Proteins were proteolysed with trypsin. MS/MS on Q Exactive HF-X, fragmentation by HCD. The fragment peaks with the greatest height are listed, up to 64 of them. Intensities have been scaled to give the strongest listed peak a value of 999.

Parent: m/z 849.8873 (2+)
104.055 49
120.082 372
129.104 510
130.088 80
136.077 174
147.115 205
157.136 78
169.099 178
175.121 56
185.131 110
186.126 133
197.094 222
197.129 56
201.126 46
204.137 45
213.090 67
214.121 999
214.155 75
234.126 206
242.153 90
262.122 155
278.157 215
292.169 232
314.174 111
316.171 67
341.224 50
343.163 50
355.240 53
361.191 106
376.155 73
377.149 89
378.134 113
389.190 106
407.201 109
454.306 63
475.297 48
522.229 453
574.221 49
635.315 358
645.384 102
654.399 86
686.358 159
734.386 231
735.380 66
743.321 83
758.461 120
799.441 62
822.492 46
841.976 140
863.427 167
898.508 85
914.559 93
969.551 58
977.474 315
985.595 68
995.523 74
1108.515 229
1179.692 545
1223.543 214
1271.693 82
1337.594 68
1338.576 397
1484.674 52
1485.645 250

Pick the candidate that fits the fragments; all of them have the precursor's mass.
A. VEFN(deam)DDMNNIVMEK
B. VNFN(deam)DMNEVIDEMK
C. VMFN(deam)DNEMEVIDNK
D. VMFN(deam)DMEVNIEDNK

B, i.e. VNFN(deam)DMNEVIDEMK. Number of matched b and y ions: 2 for A, 15 for B, 2 for C and 1 for D.

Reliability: 0.98
Peak labels: 147.115 -> y1; 278.157 -> y2; 407.201 -> y3; 522.229 -> y4; 635.315 -> y5; 734.386 -> y6; 863.427 -> y7; 977.474 -> y8; 1108.515 -> y9; 1223.543 -> y10; 1338.576 -> y11; 1485.645 -> y12; 743.321 -> y12 2+; 214.121 -> b2; 361.191 -> b3; 129.104 -> y1-H2O; 130.088 -> y1-NH3; 389.190 -> y3-H2O; 197.094 -> b2-NH3; 574.221 -> b5-NH3; 186.126 -> a2; 234.126 -> int NF-CO; 262.122 -> int NF; 343.163 -> int NEV; 377.149 -> int NFN(deam); 378.134 -> int FN(deam)D; 104.055 -> Imm-M; 120.082 -> Imm-F